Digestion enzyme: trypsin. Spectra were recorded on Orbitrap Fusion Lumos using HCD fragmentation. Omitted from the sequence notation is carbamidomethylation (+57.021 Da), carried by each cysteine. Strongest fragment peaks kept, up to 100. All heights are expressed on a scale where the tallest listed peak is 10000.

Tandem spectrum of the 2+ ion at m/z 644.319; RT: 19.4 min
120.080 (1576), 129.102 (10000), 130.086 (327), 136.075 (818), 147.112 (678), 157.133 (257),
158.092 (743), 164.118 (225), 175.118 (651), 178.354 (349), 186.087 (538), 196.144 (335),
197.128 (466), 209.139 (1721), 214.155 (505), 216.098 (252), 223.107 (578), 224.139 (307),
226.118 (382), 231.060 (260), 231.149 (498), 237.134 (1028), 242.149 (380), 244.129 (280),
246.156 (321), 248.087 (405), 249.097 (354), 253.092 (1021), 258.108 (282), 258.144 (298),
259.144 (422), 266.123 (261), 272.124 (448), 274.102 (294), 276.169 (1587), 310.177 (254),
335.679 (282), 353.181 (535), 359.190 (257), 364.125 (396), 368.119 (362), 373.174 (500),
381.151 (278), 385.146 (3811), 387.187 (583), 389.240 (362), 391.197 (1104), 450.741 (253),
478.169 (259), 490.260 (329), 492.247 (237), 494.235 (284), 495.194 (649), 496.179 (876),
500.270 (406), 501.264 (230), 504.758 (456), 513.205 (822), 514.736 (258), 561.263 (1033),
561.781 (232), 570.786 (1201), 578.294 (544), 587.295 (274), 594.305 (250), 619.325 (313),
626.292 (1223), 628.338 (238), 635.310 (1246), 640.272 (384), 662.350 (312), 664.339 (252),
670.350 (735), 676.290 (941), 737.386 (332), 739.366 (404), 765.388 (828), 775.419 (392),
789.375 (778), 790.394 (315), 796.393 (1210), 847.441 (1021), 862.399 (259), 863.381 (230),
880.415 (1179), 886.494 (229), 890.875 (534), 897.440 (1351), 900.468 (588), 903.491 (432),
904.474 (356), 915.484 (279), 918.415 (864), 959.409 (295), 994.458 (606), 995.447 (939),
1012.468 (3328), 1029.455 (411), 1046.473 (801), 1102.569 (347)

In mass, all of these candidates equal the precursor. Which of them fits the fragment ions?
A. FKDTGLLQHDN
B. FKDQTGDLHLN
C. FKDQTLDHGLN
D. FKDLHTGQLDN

Option A. Matched b and y ions stand at 15 for A, 6 for B, 6 for C and 7 for D.

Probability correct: 99%
Fragment matches: 248.087: y2 +DN; 385.146: y3 +H; 513.205: y4 +Q; 626.292: y5 +L; 739.366: y6 +L; 796.393: y7 +G; 897.440: y8 +T; 1012.468: y9 +D; 570.786: y10^2 +K; 276.169: b2 +FK; 391.197: b3 +D; 492.247: b4 +T; 662.350: b6 +GL; 903.491: b8 +LQ; 578.294: b10^2 +HD; 231.060: y2-NH3; 368.119: y3-NH3; 495.194: y4-H2O; 496.179: y4-NH3; 880.415: y8-NH3; 994.458: y9-H2O; 995.447: y9-NH3; 561.781: y10-H2O^2; 259.144: b2-NH3; 635.310: parent-H2O^2; 274.102: int DTG; 381.151: int QHD; 387.187: int DTGL; 494.235: int LQHD; 120.080: imm. F